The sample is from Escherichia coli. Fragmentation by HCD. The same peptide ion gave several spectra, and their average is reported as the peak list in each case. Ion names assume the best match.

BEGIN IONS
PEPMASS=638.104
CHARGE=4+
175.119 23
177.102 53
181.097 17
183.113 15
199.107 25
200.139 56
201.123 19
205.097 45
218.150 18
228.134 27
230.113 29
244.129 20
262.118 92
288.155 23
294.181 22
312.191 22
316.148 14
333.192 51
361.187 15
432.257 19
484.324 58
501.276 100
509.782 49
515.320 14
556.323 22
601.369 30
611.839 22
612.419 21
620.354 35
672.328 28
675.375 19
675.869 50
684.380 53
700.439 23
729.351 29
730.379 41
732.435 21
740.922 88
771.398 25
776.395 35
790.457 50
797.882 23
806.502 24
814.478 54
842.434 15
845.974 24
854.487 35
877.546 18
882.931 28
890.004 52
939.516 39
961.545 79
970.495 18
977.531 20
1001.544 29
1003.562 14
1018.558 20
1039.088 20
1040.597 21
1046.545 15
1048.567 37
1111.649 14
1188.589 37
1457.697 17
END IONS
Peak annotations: 175.119 = y_1 +R | 484.324 = y_4 +PLV | 612.419 = y_5 +K | 806.502 = y_6 +H(cam) | 877.546 = y_7 +A | 1040.597 = y_8 +Y | 1111.649 = y_9 +A | 556.323 = y_9^2+ | 620.354 = y_10^2+ +Q | 684.380 = y_11^2+ +Q | 740.922 = y_12^2+ +L | 790.457 = y_13^2+ +V | 854.487 = y_14^2+ +Q | 890.004 = y_15^2+ +A | 1003.562 = y_17^2+ +QV | 1039.088 = y_18^2+ +A | 244.129 = b_3 +SGV | 672.328 = b_7 | 771.398 = b_8 +V | 842.434 = b_9 +A | 970.495 = b_10 +Q | 611.839 = y_10-NH3^2+ | 675.869 = y_11-NH3^2+ | 845.974 = y_14-NH3^2+
Peptide matches: {"SGVTQAQVAQVLQQAYAH(cam)KPLVR": 0.95}
Elemental formula: C112H185N35O33
Calculated mass: 2548.3874 Da
Matched intensity: 36%
Source protein: N-acetyl-gamma-glutamyl-phosphate reductase (argC, P11446)
Position in protein: 249-271
Species: Escherichia coli